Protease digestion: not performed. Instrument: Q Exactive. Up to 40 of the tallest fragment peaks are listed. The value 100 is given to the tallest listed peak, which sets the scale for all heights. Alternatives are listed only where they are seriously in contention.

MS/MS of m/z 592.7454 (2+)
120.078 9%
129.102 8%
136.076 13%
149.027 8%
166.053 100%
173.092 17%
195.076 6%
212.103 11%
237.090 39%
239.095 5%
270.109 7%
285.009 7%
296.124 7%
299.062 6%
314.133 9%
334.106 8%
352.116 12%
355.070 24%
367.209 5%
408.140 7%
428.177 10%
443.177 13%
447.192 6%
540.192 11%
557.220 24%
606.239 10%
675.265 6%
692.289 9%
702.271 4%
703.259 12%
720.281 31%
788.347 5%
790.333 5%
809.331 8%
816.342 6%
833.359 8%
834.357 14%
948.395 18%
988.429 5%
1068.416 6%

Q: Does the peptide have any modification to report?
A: Yes. Mods: oxidation on M10.

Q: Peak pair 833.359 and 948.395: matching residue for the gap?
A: For a gap of 115.036, the match is aspartate (D), with residue mass 115.027.

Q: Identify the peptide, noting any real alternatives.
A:
1. NPTDEYLDAM(+15.99): almost certain, 99%

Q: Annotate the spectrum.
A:
166.05 → y1
237.09 → y2
352.12 → y3
212.10 → b2
428.18 → b4
557.22 → b5
720.28 → b6
833.36 → b7
948.40 → b8
173.09 → y2-CH4SO
334.11 → y3-H2O
447.19 → y4-H2O
195.08 → b2-NH3
296.12 → b3-NH3
540.19 → b5-NH3
702.27 → b6-H2O
703.26 → b6-NH3
816.34 → b7-NH3
692.29 → a6
314.13 → int PTD
408.14 → int DEY
443.18 → int PTDE
606.24 → int PTDEY
136.08 → Y immonium

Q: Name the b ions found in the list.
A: b2, b4, b5, b6, b7 and b8.